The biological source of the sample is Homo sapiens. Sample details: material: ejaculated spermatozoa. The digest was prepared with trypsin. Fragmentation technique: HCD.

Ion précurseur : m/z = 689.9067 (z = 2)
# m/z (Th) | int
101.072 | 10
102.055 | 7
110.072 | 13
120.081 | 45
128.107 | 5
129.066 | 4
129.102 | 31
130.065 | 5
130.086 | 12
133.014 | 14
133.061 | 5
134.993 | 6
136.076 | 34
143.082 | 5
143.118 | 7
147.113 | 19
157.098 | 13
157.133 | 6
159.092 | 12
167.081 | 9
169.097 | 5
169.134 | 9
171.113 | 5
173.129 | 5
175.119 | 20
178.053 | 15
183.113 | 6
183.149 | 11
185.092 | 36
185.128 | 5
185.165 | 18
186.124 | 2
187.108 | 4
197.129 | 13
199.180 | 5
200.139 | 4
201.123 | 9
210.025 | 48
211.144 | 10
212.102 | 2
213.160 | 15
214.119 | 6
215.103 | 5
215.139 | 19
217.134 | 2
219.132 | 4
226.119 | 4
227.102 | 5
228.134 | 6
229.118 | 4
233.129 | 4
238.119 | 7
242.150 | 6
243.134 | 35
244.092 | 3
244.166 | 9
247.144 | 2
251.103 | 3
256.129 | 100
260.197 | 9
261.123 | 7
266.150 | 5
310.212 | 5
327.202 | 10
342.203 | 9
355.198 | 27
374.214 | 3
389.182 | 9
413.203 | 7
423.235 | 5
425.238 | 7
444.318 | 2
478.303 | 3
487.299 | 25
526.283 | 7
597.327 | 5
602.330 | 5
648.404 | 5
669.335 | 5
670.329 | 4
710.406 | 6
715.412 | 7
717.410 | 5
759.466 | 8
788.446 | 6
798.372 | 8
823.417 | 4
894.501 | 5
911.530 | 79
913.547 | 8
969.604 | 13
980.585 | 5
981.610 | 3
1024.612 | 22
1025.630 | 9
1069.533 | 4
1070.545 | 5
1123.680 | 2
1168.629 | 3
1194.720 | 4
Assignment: [Acetyl]-AAAVLPVLDLAQR
Confidence: 99%
Modified residues: acetylation on the N-terminus; Formula: C62H107N17O18; Monoisotopic mass: 1377.7980 Da; Precursor mass error: +0.6 ppm; Bond coverage: 9 of 12; From protein: NADH dehydrogenase [ubiquinone] flavoprotein 2, mitochondrial (NDUFV2, P19404); Species: Homo sapiens
Ions assigned: imm(Q) at 101.07; a2 at 157.10; b2-H2O at 167.08; y1 at 175.12; b2 at 185.09; a3 at 228.13; b3-H2O at 238.12; internal AAV at 242.15; b3 at 256.13; internal VLP at 310.21; a4 at 327.20; internal LDL at 342.20; b4 at 355.20; y3 at 374.21; internal PVLD at 425.24; y4 at 487.30; y5 at 602.33; y6 at 715.41; y8-NH3 at 894.50; y8 at 911.53; y9 at 1024.61; y10 at 1123.68; y11 at 1194.72